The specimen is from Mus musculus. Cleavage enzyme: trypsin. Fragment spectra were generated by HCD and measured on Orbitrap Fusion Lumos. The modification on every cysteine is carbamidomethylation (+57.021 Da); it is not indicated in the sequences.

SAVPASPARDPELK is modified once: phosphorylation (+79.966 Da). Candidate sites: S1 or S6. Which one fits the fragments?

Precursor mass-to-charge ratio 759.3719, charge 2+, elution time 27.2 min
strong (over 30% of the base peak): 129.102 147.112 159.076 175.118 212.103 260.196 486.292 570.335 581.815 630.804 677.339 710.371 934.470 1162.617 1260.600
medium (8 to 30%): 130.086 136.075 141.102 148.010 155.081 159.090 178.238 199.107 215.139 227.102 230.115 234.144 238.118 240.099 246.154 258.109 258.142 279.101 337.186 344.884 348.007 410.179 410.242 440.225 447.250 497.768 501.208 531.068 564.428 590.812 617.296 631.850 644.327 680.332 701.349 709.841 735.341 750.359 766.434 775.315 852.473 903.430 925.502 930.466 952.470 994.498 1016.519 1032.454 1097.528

A fit to b2 at 159.076, y11++ at 630.804 and y11 at 1260.600 is obtained with S6 and not with S1. It sits on S6: SAVPAS[Phospho]PARDPELK.

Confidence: near certain, 99%
Peak identities:
486.292 y4
129.102 y1-H2O
581.815 y11-H3PO4++
1162.617 y11-H3PO4
710.371 precursor-H3PO4++
147.112 y1
934.470 b10-H3PO4
630.804 y11++
260.196 y2
1260.600 y11
159.076 b2
497.768 y9-H3PO4++
130.086 y1-NH3
1032.454 b10
258.142 b3
925.502 y8
750.359 precursor-H2O++
440.225 int. PARD
337.186 b4-H2O
680.332 y12++
199.107 int. PE-CO
227.102 int. PE